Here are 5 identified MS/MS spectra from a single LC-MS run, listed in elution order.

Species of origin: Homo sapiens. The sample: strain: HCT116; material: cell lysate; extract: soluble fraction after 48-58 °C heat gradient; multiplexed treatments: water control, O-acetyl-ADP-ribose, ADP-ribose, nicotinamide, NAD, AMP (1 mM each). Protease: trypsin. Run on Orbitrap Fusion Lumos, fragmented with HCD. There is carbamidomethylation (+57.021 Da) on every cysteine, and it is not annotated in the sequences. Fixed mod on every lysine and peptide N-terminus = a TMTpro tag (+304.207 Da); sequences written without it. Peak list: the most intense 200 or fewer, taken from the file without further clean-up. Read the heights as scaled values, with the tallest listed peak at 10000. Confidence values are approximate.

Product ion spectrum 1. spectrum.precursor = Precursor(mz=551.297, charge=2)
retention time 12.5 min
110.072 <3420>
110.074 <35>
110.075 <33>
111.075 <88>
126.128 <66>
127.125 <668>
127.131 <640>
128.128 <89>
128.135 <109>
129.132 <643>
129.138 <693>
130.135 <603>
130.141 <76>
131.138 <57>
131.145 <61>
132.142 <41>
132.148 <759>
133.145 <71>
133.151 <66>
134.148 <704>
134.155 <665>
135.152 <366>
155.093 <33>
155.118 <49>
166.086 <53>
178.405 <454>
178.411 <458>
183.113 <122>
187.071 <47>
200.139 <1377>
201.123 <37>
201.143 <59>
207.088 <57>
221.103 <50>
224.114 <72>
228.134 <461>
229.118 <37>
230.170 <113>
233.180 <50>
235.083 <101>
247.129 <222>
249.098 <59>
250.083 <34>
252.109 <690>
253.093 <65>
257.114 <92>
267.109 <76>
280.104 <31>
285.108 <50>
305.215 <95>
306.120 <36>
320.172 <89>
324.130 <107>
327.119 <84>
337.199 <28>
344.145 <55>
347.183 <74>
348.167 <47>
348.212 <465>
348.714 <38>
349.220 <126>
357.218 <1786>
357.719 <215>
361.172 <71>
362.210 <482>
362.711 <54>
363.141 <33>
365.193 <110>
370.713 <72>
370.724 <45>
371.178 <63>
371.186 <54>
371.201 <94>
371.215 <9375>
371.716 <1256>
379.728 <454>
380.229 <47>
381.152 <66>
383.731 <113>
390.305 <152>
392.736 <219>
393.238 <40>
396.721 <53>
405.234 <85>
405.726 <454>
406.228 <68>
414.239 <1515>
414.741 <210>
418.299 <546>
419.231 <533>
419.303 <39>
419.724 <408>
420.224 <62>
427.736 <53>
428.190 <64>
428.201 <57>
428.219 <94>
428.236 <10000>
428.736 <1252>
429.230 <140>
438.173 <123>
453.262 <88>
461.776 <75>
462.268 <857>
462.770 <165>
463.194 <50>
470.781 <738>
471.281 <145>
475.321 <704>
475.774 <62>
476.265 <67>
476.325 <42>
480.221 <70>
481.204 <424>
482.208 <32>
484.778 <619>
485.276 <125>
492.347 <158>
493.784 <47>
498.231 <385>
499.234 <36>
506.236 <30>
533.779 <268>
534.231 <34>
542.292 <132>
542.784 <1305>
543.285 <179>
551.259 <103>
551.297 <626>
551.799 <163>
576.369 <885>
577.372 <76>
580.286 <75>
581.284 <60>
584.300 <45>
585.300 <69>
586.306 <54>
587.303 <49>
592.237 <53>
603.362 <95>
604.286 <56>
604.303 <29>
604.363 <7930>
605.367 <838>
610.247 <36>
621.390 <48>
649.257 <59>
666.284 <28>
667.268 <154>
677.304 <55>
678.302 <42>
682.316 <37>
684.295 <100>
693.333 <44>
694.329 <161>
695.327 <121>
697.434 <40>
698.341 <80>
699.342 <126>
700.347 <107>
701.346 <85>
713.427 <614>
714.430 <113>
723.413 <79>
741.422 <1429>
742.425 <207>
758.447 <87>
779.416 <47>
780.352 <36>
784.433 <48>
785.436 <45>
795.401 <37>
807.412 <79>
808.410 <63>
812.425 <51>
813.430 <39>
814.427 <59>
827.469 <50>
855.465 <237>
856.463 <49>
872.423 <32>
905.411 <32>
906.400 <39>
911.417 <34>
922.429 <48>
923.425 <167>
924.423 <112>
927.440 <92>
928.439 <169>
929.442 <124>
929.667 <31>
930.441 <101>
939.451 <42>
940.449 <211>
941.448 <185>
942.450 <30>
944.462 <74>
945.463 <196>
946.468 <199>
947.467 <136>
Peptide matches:
1. LGEHNID, fairly confident
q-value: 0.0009 | Protein's organism: Sus scrofa | Precursor neutral mass: 1100.579 Da
Peak labels:
247.129: y2
361.172: y3
498.231: y4
684.295: y6
418.299: b1
475.321: b2
604.363: b3
741.422: b4
371.215: b4 2+
855.465: b5
428.236: b5 2+
484.778: b6 2+
229.118: y2-H2O
344.145: y3-NH3
480.221: y4-H2O
481.204: y4-NH3
610.247: y5-NH3
666.284: y6-H2O
667.268: y6-NH3
723.413: b4-H2O
362.210: b4-H2O 2+
419.231: b5-H2O 2+
419.724: b5-NH3 2+
475.774: b6-H2O 2+
476.265: b6-NH3 2+
390.305: a1
576.369: a3
713.427: a4
827.469: a5
542.292: p-H2O 2+
542.784: p-NH3 2+
551.297: p 2+
187.071: GE internal
200.139: NI-CO internal
224.114: HN-CO internal
228.134: NI internal
249.098: EH-H2O internal
252.109: HN internal
267.109: EH internal
306.120: GEH-H2O internal
324.130: GEH internal
363.141: EHN-H2O internal
365.193: HNI internal
381.152: EHN internal
438.173: GEHN internal
110.072: imm. H
305.215: intact tag
126.128: tag reporter
127.125: tag reporter
127.131: tag reporter
128.128: tag reporter
128.135: tag reporter
129.132: tag reporter
129.138: tag reporter
130.135: tag reporter
130.141: tag reporter
131.138: tag reporter
131.145: tag reporter
132.142: tag reporter
132.148: tag reporter
133.145: tag reporter
133.151: tag reporter
134.148: tag reporter
134.155: tag reporter
135.152: tag reporter
111.075: imm. H isotope
201.143: NI-CO internal isotope
362.711: b4-H2O 2+ isotope
371.716: b4 2+ isotope
419.303: b1 isotope
420.224: b5-NH3 2+ isotope
428.736: b5 2+ isotope
476.325: b2 isotope
482.208: y4-NH3 isotope
485.276: b6 2+ isotope
499.234: y4 isotope
543.285: p-NH3 2+ isotope
551.799: p 2+ isotope
577.372: a3 isotope
605.367: b3 isotope
714.430: a4 isotope
742.425: b4 isotope
856.463: b5 isotope

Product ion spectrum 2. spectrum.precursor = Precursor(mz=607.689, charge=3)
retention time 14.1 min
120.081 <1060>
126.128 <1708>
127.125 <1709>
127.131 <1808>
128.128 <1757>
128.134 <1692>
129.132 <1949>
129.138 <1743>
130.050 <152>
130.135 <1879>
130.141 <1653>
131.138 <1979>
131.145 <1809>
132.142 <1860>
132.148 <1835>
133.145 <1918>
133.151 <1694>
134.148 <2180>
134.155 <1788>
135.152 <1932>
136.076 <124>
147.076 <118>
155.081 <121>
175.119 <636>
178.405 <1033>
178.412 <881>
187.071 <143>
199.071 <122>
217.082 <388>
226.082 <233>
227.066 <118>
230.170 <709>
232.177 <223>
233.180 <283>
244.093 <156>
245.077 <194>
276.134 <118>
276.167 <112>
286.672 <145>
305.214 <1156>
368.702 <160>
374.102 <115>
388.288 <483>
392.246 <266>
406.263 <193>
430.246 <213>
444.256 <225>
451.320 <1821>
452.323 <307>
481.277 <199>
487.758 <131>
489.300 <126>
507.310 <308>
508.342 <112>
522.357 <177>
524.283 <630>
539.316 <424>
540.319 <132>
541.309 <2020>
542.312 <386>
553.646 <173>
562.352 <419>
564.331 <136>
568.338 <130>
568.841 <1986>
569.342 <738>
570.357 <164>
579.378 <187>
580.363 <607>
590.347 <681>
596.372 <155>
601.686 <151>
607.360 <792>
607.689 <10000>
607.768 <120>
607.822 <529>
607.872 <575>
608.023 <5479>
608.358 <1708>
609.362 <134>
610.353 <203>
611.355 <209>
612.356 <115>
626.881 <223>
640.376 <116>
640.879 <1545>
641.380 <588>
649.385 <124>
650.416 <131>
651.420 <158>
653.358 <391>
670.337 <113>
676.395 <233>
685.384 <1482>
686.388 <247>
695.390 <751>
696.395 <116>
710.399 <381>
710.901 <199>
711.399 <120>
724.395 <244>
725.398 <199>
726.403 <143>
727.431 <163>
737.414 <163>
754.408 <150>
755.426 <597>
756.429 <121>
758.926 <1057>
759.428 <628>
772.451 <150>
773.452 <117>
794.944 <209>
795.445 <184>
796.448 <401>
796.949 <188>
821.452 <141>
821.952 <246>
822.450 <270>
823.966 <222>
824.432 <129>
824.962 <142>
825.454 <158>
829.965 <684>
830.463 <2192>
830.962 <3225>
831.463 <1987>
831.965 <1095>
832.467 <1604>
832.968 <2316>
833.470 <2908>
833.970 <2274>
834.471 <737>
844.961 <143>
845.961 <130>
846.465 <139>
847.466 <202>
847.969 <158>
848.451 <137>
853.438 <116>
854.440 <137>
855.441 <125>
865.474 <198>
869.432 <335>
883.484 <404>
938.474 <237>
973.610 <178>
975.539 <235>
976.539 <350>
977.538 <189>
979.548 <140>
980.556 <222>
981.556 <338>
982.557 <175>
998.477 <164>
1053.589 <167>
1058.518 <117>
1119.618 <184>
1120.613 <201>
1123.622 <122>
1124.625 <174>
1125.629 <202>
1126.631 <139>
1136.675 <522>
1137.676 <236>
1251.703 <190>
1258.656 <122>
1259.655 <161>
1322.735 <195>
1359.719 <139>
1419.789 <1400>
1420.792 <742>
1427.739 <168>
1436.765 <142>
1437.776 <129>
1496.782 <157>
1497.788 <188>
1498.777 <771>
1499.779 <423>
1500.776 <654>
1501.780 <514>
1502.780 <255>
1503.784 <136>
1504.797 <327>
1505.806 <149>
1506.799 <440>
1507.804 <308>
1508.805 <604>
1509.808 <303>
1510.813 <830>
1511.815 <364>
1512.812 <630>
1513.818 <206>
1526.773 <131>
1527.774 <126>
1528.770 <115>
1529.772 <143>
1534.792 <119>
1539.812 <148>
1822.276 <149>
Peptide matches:
1. PPADYKPPATR, confident
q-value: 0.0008 | Protein's organism: Homo sapiens | Precursor neutral mass: 1820.045 Da
Peak labels:
175.119: y1
276.167: y2
444.256: y4
541.309: y5
973.610: y6
1136.675: y7
568.841: y7 2+
1251.703: y8
1322.735: y9
1419.789: y10
710.399: y10 2+
570.357: b3
685.384: b4
848.451: b5
640.879: b6 2+
823.966: b10 2+
524.283: y5-NH3
653.358: y9-NH3 2+
601.686: p-H2O 3+
607.689: p 3+
711.399: DYK internal
976.539: PADYKP internal
136.076: imm. Y
305.214: intact tag
126.128: tag reporter
127.125: tag reporter
127.131: tag reporter
128.128: tag reporter
128.134: tag reporter
129.132: tag reporter
129.138: tag reporter
130.135: tag reporter
130.141: tag reporter
131.138: tag reporter
131.145: tag reporter
132.142: tag reporter
132.148: tag reporter
133.145: tag reporter
133.151: tag reporter
134.148: tag reporter
134.155: tag reporter
135.152: tag reporter
542.312: y5 isotope
569.342: y7 2+ isotope
641.380: b6 2+ isotope
686.388: b4 isotope
710.901: y10 2+ isotope
977.538: PADYKP internal isotope
1137.676: y7 isotope
1420.792: y10 isotope

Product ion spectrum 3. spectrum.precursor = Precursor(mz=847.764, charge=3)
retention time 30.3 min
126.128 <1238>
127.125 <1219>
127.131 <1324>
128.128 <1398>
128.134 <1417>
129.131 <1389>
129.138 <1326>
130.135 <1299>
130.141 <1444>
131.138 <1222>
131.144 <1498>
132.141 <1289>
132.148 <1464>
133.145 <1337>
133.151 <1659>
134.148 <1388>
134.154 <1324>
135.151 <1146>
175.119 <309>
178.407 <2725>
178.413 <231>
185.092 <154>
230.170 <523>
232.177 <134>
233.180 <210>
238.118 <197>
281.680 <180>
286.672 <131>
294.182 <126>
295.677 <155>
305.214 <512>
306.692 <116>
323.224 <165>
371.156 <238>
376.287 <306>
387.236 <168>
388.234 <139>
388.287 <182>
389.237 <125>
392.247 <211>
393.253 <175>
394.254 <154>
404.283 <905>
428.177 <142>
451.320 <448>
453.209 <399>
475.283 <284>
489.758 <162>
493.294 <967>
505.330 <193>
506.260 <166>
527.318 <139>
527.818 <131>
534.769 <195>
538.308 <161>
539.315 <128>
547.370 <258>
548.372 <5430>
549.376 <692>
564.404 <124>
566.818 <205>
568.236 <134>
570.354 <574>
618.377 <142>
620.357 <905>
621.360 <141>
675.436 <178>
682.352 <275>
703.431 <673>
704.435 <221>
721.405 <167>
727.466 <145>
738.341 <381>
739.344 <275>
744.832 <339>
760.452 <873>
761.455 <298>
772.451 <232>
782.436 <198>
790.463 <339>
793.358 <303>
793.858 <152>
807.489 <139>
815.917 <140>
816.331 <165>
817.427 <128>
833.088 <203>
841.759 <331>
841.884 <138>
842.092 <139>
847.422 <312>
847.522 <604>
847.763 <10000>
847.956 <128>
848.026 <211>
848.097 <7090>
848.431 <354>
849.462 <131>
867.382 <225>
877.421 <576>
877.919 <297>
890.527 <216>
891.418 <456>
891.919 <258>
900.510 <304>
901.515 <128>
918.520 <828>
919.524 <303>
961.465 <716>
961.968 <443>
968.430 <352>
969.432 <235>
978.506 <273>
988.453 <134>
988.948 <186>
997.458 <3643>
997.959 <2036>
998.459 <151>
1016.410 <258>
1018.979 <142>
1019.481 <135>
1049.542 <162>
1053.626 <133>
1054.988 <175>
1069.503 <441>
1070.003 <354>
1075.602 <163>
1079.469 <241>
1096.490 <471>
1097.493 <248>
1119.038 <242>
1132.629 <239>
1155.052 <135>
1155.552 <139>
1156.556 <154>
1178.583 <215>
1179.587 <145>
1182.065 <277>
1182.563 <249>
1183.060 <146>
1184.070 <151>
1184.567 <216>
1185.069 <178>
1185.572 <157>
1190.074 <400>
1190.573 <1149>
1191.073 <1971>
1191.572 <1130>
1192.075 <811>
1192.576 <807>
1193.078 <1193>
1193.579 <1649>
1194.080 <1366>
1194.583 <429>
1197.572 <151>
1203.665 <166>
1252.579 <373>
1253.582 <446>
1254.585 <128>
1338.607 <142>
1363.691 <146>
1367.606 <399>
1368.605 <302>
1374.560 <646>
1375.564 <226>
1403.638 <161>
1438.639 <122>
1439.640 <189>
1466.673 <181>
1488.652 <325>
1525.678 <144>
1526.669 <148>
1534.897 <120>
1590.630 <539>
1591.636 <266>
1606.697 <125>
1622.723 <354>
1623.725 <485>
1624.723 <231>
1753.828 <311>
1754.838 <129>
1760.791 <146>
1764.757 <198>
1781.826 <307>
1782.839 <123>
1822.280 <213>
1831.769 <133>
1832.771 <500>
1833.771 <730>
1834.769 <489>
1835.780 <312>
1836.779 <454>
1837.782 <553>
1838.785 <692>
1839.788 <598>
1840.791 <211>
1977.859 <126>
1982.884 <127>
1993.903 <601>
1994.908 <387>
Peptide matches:
1. VTDTQEAECAGPPVPDPK plus a sodium ion in place of a proton (+21.982 Da), site not determined, fairly confident
Protein's organism: Homo sapiens | Precursor neutral mass: 2540.270 Da
Peak labels:
451.320: y1
548.372: y2
782.436: y4
1075.602: y7
538.308: y7 2+
1132.629: y8
566.818: y8 2+
1203.665: y9
1363.691: y10
682.352: y10 2+
961.465: y15 2+
1018.979: y16 2+
1069.503: y17 2+
404.283: b1
505.330: b2
620.357: b3
721.405: b4
849.462: b5
978.506: b6
1049.542: b7
1178.583: b8
1338.607: b9
1466.673: b11
1993.903: b16
376.287: a1
841.759: p-H2O 3+
847.763: p 3+
294.182: PPV internal
305.214: intact tag
126.128: tag reporter
127.125: tag reporter
127.131: tag reporter
128.128: tag reporter
128.134: tag reporter
129.131: tag reporter
129.138: tag reporter
130.135: tag reporter
130.141: tag reporter
131.138: tag reporter
131.144: tag reporter
132.141: tag reporter
132.148: tag reporter
133.145: tag reporter
133.151: tag reporter
134.148: tag reporter
134.154: tag reporter
135.151: tag reporter
549.376: y2 isotope
621.360: b3 isotope
842.092: p-H2O 3+ isotope
848.097: p 3+ isotope
848.431: p 3+ 2nd isotope
961.968: y15 2+ isotope
1019.481: y16 2+ isotope
1070.003: y17 2+ isotope
1179.587: b8 isotope
1994.908: b16 isotope

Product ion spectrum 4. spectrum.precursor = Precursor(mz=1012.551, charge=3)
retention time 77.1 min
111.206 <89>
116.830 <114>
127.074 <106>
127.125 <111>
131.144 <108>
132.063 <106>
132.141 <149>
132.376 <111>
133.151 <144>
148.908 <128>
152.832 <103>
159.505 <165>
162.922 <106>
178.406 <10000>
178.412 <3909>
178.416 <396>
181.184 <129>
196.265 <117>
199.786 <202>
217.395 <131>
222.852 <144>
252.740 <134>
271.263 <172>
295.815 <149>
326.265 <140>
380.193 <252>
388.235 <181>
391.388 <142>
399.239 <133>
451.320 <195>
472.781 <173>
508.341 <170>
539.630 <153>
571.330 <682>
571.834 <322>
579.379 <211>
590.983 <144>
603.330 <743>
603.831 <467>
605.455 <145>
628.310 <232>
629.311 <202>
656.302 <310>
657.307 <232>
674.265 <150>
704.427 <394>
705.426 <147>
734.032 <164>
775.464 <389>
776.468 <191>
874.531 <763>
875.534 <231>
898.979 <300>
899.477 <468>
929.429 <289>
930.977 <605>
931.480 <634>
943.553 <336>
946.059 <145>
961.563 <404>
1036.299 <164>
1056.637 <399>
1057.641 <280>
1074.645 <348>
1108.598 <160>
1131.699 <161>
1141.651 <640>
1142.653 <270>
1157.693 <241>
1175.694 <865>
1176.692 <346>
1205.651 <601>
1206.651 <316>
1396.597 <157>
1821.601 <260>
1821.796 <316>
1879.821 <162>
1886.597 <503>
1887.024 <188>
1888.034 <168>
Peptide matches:
1. ALSQAVSLTPPGQEFPPAM[Oxidation]VDAGK, fairly confident
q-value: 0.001 | Protein's organism: Homo sapiens | Precursor neutral mass: 3034.631 Da
Peak labels:
451.320: y1
508.341: y2
579.379: y3
1108.598: y8
1205.651: y9
603.330: y9 2+
930.977: y15 2+
704.427: b4
775.464: b5
874.531: b6
961.563: b7
1074.645: b8
1175.694: b9
388.235: y5-H2O 2+
1141.651: y9-CH4SO
571.330: y9-CH4SO 2+
898.979: y15-CH4SO 2+
943.553: b7-H2O
1056.637: b8-H2O
1157.693: b9-H2O
380.193: PPGQ internal
656.302: PPGQEF internal
127.125: tag reporter
131.144: tag reporter
132.141: tag reporter
133.151: tag reporter
571.834: y9-CH4SO 2+ isotope
603.831: y9 2+ isotope
657.307: PPGQEF internal isotope
705.426: b4 isotope
776.468: b5 isotope
875.534: b6 isotope
899.477: y15-CH4SO 2+ isotope
931.480: y15 2+ isotope
1057.641: b8-H2O isotope
1142.653: y9-CH4SO isotope
1176.692: b9 isotope
1206.651: y9 isotope

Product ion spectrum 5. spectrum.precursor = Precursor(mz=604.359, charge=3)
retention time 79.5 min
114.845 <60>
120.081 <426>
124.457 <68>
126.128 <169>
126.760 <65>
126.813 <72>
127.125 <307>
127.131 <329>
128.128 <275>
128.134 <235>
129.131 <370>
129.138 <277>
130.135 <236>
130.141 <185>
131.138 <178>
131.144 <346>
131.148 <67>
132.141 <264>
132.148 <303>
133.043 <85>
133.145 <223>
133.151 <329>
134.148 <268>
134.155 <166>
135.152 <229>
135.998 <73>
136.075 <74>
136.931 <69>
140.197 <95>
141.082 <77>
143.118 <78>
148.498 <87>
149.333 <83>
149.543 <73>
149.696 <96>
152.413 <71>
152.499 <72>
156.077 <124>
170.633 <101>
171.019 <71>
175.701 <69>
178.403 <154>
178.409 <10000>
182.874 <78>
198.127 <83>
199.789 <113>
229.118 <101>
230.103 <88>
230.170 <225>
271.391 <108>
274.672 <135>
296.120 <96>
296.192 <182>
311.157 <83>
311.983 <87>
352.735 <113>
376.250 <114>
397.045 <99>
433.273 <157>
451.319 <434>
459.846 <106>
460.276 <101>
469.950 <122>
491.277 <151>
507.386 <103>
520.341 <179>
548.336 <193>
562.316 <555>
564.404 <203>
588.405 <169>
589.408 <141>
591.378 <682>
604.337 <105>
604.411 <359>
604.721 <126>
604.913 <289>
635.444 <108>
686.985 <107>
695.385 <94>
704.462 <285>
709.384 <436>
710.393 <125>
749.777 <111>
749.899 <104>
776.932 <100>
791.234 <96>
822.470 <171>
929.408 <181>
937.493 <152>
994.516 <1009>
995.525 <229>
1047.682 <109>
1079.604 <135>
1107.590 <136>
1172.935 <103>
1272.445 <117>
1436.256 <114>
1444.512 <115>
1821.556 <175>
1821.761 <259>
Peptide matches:
1. QEFIDGILAS[Dehydrated]K, fairly confident
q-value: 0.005 | Protein's organism: Homo sapiens | Precursor neutral mass: 1810.055 Da
Peak labels:
451.319: y1
520.341: y2
591.378: y3
296.192: y3 2+
704.462: y4
352.735: y4 2+
433.273: b1
562.316: b2
709.384: b3
822.470: b4
937.493: b5
994.516: b6
1107.590: b7
1079.604: a7
120.081: imm. F
126.128: tag reporter
127.125: tag reporter
127.131: tag reporter
128.128: tag reporter
128.134: tag reporter
129.131: tag reporter
129.138: tag reporter
130.135: tag reporter
130.141: tag reporter
131.138: tag reporter
131.144: tag reporter
131.148: tag reporter
132.141: tag reporter
132.148: tag reporter
133.145: tag reporter
133.151: tag reporter
134.148: tag reporter
134.155: tag reporter
135.152: tag reporter
710.393: b3 isotope
995.525: b6 isotope